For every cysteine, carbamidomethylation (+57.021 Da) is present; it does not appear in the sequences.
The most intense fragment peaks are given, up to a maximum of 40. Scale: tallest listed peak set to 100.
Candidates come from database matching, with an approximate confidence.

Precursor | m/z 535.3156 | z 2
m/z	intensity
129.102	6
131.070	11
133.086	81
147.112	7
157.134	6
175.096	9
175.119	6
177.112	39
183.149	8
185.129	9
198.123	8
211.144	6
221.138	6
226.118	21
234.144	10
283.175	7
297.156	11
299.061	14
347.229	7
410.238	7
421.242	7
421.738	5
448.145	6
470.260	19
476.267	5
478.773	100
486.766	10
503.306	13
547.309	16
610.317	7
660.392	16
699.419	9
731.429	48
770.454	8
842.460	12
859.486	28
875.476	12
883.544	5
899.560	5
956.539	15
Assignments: 147.112: y1 +K; 234.144: y2 +S; 347.229: y3 +L; 476.267: y4 +Q(deam); 547.309: y5 +A; 660.392: y6 +I; 731.429: y7 +A; 859.486: y8 +Q; 956.539: y9 +P; 478.773: y9++; 211.144: b2 +IP; 410.238: b4 +QA; 129.102: y1-H2O; 842.460: y8-NH3; 421.242: y8-H2O++; 470.260: y9-NH3++; 183.149: a2; 157.134: internal-AI-CO; 185.129: internal-AI; 198.123: internal-PQ-CO; 226.118: internal-PQ; 297.156: internal-PQA; 610.317: internal-PQAIAQ(deam)
First choice: IPQAIAQ(deam)LSK, probability 99%
Mods: deamidation on Q7; Molecular formula: C48H84N12O15; Precursor mass error: -1.2 ppm; Source protein: NADH dehydrogenase [ubiquinone] 1 alpha subcomplex subunit 9, mitochondrial (NDUFA9, Q16795); Organism: Homo sapiens; Measured neutral mass: 1068.617 Da; Order taken from the database: none

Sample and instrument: The sample analysed here came from Homo sapiens. Conditions of this sample: run type: fraction series; strain: HEK293; material: cells; fraction: 21. Digestion: trypsin. How were the ions fragmented? By HCD.